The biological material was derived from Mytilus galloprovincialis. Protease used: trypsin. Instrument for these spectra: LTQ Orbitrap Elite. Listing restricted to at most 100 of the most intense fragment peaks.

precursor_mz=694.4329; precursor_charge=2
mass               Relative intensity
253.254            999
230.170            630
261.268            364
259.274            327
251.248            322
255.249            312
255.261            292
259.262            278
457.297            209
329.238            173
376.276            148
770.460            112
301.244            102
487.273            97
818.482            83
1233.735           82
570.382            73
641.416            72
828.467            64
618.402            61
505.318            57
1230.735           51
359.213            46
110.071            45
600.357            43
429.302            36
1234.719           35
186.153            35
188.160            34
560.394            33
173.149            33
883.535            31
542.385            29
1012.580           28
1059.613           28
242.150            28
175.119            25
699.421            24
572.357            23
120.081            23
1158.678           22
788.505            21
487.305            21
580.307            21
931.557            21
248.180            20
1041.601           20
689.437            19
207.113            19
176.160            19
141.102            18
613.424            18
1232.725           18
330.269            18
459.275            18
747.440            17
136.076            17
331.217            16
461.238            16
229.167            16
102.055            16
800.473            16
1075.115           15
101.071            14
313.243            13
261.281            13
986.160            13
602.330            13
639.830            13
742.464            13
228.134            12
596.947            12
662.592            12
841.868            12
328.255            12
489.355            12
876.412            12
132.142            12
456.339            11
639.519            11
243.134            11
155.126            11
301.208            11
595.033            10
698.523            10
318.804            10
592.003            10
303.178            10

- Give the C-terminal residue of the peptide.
  Lysine [K].

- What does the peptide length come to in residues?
  A total of 8 residues.

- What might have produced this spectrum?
  [+229.1629]-VQIAEIEK[+229.1629], 99%

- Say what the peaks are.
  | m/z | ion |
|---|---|
| 101.071 | imm. Q |
| 102.055 | imm. E |
| 230.170 | tag ion |
| 301.244 | a1 |
| 329.238 | b1 |
| 376.276 | y1 |
| 429.302 | a2 |
| 457.297 | b2 |
| 487.305 | y2-H2O |
| 505.318 | y2 |
| 542.385 | a3 |
| 570.382 | b3 |
| 613.424 | a4 |
| 618.402 | y3 |
| 641.416 | b4 |
| 742.464 | a5 |
| 747.440 | y4 |
| 770.460 | b5 |
| 800.473 | y5-H2O |
| 818.482 | y5 |
| 883.535 | b6 |
| 931.557 | y6 |
| 1012.580 | b7 |
| 1041.601 | y7-H2O |
| 1059.613 | y7 |

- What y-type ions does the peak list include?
  y1, y2, y3, y4, y5, y6 and y7.